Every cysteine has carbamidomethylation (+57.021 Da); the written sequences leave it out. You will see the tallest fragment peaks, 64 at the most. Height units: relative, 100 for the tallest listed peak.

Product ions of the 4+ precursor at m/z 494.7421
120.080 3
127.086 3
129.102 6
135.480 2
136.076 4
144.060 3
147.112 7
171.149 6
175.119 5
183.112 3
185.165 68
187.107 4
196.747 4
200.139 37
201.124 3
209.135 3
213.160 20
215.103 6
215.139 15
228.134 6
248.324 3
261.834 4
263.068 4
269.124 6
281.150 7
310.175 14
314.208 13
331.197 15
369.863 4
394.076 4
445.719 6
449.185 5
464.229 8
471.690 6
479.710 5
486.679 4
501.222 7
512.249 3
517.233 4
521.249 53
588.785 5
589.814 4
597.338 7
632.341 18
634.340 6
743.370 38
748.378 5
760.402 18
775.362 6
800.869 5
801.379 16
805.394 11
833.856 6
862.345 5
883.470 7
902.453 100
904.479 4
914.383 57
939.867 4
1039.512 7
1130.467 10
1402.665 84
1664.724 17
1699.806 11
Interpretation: LVVDM(ox)PEHHPGNLGGTMR
ID confidence: secure
Mods: oxidation on M5; Formula: C83H134N26O26S2; Cleavages seen: 13 of 17; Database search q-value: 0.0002; Protein: CTP synthase (LOC113507725, A0A7E5X1B5); Organism: Trichoplusia ni
Peak assignments: y9 at 902.453, y13 at 1402.665, a2 at 185.165, y5 at 521.249, int NL-CO at 200.139, b2 at 213.160, y15 at 1664.724, y16-CH4SO at 1699.806, y8 at 805.394, y4 at 464.229, y10 at 1039.512, int PEHH at 501.222, y6 at 634.340, int PGN at 269.124, y14++ at 775.362, int VD at 215.103, int NL at 228.134, y1 at 175.119, y11++ at 588.785, y7 at 748.378, int VD-CO at 187.107, y14+++ at 517.233, int DM(ox) at 263.068

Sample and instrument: Organisms in this study: Spodoptera frugiperda and Trichoplusia ni. Experimental condition: strain: High Five; material: cells; extract: tryptic peptides, high pH reversed-phase prefractionated; method: MaxQuant Andromeda peak list, HCD FTMS. The peptides result from digestion with trypsin. Fragment peaks have been charge-reduced to 1+ wherever their charge could be determined.